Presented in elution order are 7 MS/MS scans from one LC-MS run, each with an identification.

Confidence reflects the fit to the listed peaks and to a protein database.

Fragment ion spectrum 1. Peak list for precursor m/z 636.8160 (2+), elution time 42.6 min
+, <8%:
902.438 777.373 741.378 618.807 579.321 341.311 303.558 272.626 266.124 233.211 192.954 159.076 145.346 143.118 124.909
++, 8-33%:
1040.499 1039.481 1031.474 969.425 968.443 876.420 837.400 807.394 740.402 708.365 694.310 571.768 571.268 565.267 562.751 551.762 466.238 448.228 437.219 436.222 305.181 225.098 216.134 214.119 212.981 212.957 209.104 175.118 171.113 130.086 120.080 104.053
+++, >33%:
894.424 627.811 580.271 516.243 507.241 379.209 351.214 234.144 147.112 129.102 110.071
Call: LGAHSLEEMASK - 0.99
Identified fragments:
m/z 104.053: imm M
m/z 110.071: imm H
m/z 129.102: y1-H2O
m/z 130.086: y1-NH3
m/z 143.118: a2
m/z 147.112: y1
m/z 159.076: internal AS
m/z 171.113: b2
m/z 209.104: internal AH
m/z 216.134: y2-H2O
m/z 225.098: internal HS
m/z 234.144: y2
m/z 266.124: internal GAH
m/z 305.181: y3
m/z 351.214: a4
m/z 379.209: b4
m/z 436.222: y4
m/z 448.228: b5-H2O
m/z 466.238: b5
m/z 507.241: y9-H2O++
m/z 516.243: y9++
m/z 551.762: y10++
m/z 565.267: y5
m/z 571.268: y11-H2O++
m/z 571.768: y11-NH3++
m/z 579.321: b6
m/z 580.271: y11++
m/z 627.811: prec-H2O++
m/z 694.310: y6
m/z 708.365: b7
m/z 807.394: y7
m/z 837.400: b8
m/z 876.420: y8-H2O
m/z 894.424: y8
m/z 968.443: b9
m/z 1031.474: y9
m/z 1039.481: b10

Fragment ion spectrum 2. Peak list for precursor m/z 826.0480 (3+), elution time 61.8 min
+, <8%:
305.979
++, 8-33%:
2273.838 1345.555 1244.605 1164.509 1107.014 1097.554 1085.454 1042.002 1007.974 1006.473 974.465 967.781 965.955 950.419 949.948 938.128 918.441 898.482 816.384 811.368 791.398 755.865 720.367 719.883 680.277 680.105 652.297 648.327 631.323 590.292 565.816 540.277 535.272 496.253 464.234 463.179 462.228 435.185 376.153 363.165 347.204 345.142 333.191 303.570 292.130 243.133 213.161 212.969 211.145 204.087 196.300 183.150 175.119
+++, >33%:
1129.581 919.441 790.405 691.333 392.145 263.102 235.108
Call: DFEALM(+15.99)NQHQDPLEVTQDATR selected as M+2 - 0.95
Identified fragments:
m/z 175.119: y1
m/z 183.150: internal PL-CO
m/z 211.145: internal PL
m/z 235.108: a2
m/z 243.133: internal LE
m/z 263.102: b2
m/z 345.142: internal TQD
m/z 347.204: y3
m/z 392.145: b3
m/z 435.185: a4
m/z 462.228: y4
m/z 463.179: b4
m/z 590.292: y5
m/z 691.333: y6
m/z 790.405: y7
m/z 919.441: y8
m/z 949.948: y16++
m/z 1006.473: y17++
m/z 1042.002: y18++
m/z 1085.454: b9-NH3
m/z 1129.581: y10
m/z 1244.605: y11
m/z 1345.555: b11

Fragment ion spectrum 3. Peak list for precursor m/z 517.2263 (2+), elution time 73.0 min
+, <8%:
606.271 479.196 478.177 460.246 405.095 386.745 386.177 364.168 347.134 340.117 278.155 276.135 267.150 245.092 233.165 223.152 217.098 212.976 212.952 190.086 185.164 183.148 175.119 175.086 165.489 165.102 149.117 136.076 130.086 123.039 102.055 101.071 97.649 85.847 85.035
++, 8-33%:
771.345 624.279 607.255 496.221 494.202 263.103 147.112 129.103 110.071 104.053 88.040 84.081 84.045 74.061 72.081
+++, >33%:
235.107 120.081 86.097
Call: DFFQW(+31.99)MK - 0.85
Identified fragments:
m/z 84.045: imm Q-NH3
m/z 84.081: imm K-NH3
m/z 88.040: a1
m/z 101.071: imm Q
m/z 104.053: imm M
m/z 120.081: imm F
m/z 129.103: y1-H2O
m/z 130.086: y1-NH3
m/z 147.112: y1
m/z 235.107: a2
m/z 245.092: b2-H2O
m/z 263.103: b2
m/z 276.135: internal FQ
m/z 278.155: y2
m/z 347.134: internal QW(+31.99)
m/z 386.177: y5++
m/z 478.177: internal QW(+31.99)M
m/z 479.196: y3-NH3
m/z 494.202: internal FQW(+31.99)
m/z 496.221: y3
m/z 606.271: y4-H2O
m/z 607.255: y4-NH3
m/z 624.279: y4
m/z 771.345: y5

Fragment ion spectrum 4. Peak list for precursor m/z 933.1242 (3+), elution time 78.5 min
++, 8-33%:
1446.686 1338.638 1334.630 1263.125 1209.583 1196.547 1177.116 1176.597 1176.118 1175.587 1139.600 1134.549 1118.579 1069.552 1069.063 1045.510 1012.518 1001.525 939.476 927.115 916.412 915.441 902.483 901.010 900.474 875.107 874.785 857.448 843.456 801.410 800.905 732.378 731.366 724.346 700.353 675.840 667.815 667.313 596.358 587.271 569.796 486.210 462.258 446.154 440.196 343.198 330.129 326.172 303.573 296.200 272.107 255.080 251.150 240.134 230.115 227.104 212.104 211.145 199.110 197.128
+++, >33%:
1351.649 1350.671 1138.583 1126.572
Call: C(+71.04)PC(+71.04)VDLFYLHLPDHGTPVEETLR selected as M+1 - 0.99
Identified fragments:
m/z 197.128: internal PV
m/z 211.145: internal LP
m/z 251.150: internal LH
m/z 272.107: b2
m/z 326.172: internal LPD
m/z 446.154: b3
m/z 569.796: y10++
m/z 667.313: b10++
m/z 667.815: b10++ isotope
m/z 675.840: y12++
m/z 732.378: y13++
m/z 800.905: y14++
m/z 801.410: y14++ isotope
m/z 843.456: y7
m/z 857.448: y15++
m/z 927.115: prec-NH3+++
m/z 1001.525: y9
m/z 1012.518: y17++
m/z 1069.063: y18++
m/z 1126.572: y19++
m/z 1138.583: y10
m/z 1176.118: y20++
m/z 1196.547: b9
m/z 1263.125: y21++
m/z 1350.671: y12
m/z 1446.686: b11

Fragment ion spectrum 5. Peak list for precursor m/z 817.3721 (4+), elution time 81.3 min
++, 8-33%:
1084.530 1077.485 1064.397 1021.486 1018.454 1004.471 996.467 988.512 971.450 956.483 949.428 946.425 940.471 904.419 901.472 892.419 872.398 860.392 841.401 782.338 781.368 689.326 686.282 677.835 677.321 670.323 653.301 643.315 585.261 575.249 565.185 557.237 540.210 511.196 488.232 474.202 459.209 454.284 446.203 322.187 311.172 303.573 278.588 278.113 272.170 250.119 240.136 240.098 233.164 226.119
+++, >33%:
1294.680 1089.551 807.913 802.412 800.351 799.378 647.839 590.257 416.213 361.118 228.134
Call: NYDGDVQSDSVAQGYGSLGMMTSVLVC(+71.04)PDGK selected as M+2 - 0.90
Identified fragments:
m/z 250.119: a2
m/z 278.113: b2
m/z 416.213: y4
m/z 565.185: b5
m/z 590.257: y5
m/z 689.326: y6
m/z 802.412: y7
m/z 901.472: y8
m/z 988.512: y9
m/z 1089.551: y10

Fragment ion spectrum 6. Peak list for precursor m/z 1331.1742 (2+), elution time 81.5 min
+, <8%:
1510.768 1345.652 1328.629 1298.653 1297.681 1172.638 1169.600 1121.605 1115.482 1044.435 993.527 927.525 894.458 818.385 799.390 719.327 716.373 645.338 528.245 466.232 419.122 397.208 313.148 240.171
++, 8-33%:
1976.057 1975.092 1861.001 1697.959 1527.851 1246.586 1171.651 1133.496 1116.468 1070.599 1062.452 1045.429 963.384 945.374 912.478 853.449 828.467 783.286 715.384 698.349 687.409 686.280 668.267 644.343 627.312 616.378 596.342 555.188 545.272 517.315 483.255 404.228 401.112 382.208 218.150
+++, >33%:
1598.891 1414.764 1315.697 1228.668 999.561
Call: EDC(+71.04)PGLNYVALVSGTAPSQAVLWAK selected as M+1 - 0.99
Identified fragments:
m/z 218.150: y2
m/z 313.148: internal PSQ
m/z 382.208: internal PGLN
m/z 401.112: b3-H2O
m/z 404.228: y3
m/z 419.122: b3
m/z 483.255: internal PSQAV
m/z 517.315: y4
m/z 545.272: internal PGLNY
m/z 555.188: b5-H2O
m/z 596.342: internal PSQAVL
m/z 616.378: y5
m/z 644.343: internal PGLNYV
m/z 668.267: b6-H2O
m/z 686.280: b6
m/z 687.409: y6
m/z 783.286: b7-NH3
m/z 945.374: b8-H2O
m/z 963.384: b8
m/z 999.561: y9
m/z 1044.435: b9-H2O
m/z 1045.429: b9-NH3
m/z 1062.452: b9
m/z 1070.599: y10
m/z 1115.482: b10-H2O
m/z 1116.468: b10-NH3
m/z 1121.605: y22++
m/z 1133.496: b10
m/z 1171.651: y11
m/z 1228.668: y12
m/z 1246.586: b11
m/z 1297.681: y13-H2O
m/z 1298.653: y13-NH3
m/z 1315.697: y13
m/z 1328.629: b12-NH3
m/z 1345.652: b12
m/z 1414.764: y14
m/z 1527.851: y15
m/z 1598.891: y16
m/z 1697.959: y17
m/z 1861.001: y18

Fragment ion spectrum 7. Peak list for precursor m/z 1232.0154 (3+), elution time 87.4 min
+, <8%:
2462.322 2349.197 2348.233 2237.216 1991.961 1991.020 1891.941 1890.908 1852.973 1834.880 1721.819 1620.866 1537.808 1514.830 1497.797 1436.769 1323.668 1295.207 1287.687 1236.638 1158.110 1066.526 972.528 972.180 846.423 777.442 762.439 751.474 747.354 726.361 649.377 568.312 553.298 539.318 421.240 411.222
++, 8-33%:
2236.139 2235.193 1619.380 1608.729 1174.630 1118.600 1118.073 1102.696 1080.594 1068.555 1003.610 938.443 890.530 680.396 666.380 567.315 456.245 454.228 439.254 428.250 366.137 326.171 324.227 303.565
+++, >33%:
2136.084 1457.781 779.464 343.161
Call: DINIPLLPVEQLIVPADTTLTLSGLKPDTTYDVK selected as M+1 - 0.99
Identified fragments:
m/z 324.227: internal IPL
m/z 326.171: internal PVE
m/z 343.161: b3
m/z 428.250: a4
m/z 439.254: internal LPVE
m/z 454.228: internal PVEQ
m/z 456.245: b4
m/z 553.298: b5
m/z 567.315: internal PVEQL
m/z 666.380: b6
m/z 680.396: internal PVEQLI
m/z 726.361: y6
m/z 762.439: b7-NH3
m/z 779.464: b7
m/z 938.443: y8
m/z 1066.526: y9
m/z 1068.555: y20++
m/z 1118.073: y21++
m/z 1174.630: y22++
m/z 1236.638: y11
m/z 1295.207: y24++
m/z 1323.668: y12
m/z 1436.769: y13
m/z 1457.781: y27++
m/z 1537.808: y14
m/z 1619.380: y30++
m/z 1852.973: y17
m/z 2136.084: y20
m/z 2235.193: y21
m/z 2348.233: y22

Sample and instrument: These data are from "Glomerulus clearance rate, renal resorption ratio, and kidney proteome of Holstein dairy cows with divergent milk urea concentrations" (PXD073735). organism=Bos taurus. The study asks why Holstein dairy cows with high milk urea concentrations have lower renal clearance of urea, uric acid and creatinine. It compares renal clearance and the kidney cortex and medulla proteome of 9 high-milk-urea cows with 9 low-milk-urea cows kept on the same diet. Sample details: strain: German Holstein; material: kidney cortex and medulla; medium: total mixed ration, 15% crude protein. Proteins were cut into peptides with trypsin. Measurements were performed with Q Exactive HF as the instrument.